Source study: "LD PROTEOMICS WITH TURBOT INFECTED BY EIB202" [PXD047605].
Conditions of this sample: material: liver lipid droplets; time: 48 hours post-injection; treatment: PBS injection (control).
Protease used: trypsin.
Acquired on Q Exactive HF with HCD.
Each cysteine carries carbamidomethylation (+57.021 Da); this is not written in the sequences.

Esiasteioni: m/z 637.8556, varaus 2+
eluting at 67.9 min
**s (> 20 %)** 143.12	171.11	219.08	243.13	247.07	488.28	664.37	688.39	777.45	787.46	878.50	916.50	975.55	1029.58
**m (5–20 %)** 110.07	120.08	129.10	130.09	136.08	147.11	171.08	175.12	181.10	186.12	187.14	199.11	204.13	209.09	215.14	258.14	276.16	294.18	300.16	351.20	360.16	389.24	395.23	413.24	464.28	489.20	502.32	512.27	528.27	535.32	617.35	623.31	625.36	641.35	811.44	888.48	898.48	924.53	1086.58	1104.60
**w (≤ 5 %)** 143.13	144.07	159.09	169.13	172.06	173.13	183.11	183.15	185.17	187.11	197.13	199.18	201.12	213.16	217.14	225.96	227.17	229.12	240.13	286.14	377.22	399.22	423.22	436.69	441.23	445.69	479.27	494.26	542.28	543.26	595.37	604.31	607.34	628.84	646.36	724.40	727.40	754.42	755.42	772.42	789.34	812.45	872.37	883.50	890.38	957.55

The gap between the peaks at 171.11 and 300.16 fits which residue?
The gap amounts to 129.05; the matching residue is glutamate (E) at residue mass 129.04.

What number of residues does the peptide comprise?
12 residues.

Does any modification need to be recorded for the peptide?
Modifications to report: none.

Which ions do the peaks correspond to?
147.11 y1, 204.13 y2, 351.20 y3, 535.32 y5, 664.37 y6, 777.45 y7, 878.50 y8, 975.55 y9, 488.28 y9^2, 1104.60 y10, 171.11 b2, 300.16 b3, 129.10 y1-H2O, 130.09 y1-NH3, 186.12 y2-H2O, 187.11 y2-NH3, 646.36 y6-H2O, 957.55 y9-H2O, 479.27 y9-H2O^2, 1086.58 y10-H2O, 143.12 a2, 181.10 internal-PT-H2O, 187.14 internal-TI-CO, 197.13 internal-TI-H2O, 199.11 internal-PT, 215.14 internal-TI, 243.13 internal-LE, 441.23 internal-LEPT, 512.27 internal-PTIEA, 625.36 internal-PTIEAL, 120.08 F immonium

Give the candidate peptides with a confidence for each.
GLEPTIEALFGK
Estimated probability: 0.99
Could also be: none
Likely interfering peptide: DMLEVADILEK, 2+, precursor 638.33. Ions: 247.07 b2, 276.16 y2, 360.16 b3, 389.24 y3, 489.20 b4, 502.32 y4, 617.35 y5, 688.39 y6, 787.46 y7, 916.50 y8, 1029.58 y9